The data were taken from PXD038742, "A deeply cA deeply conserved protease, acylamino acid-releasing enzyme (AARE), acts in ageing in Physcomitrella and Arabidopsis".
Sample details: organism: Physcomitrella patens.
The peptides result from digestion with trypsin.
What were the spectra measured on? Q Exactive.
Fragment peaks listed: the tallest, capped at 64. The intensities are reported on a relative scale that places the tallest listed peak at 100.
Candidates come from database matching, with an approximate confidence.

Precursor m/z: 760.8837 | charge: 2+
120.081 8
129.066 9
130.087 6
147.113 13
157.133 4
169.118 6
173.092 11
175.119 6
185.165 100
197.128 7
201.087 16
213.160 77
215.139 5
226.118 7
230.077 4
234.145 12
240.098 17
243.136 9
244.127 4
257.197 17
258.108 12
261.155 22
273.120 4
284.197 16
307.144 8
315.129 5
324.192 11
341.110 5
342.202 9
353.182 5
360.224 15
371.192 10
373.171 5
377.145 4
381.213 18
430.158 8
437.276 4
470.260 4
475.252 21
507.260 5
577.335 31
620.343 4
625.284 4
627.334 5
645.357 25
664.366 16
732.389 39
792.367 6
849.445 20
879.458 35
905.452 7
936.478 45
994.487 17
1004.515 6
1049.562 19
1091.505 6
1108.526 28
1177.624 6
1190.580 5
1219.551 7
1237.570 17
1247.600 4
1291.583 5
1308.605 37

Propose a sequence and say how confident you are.
VLAENDFSGLDVNK
Conf.: 99%

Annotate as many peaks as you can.
120.081 = immonium F, 130.087 = y1-NH3, 147.113 = y1, 173.092 = internal AE-CO, 185.165 = a2, 201.087 = internal AE, 213.160 = b2, 230.077 = internal ND, 244.127 = y2-NH3, 261.155 = y2, 284.197 = b3, 315.129 = internal AEN, 360.224 = y3, 373.171 = internal SGLD, 377.145 = internal NDF, 430.158 = internal AEND, 475.252 = y4, 625.284 = b6-NH3, 645.357 = y6, 732.389 = y7, 879.458 = y8, 994.487 = y9, 1091.505 = y10-NH3, 1108.526 = y10, 1219.551 = y11-H2O, 1237.570 = y11, 1291.583 = y12-NH3, 1308.605 = y12
Apparently also in the isolation window: VLEQLSGQSPVFSK (2+), giving 234.145 = y2, 342.202 = b3, 381.213 = y3, 470.260 = b4, 577.335 = y5, 664.366 = y6, 849.445 = y8, 936.478 = y9, 1049.562 = y10, 1177.624 = y11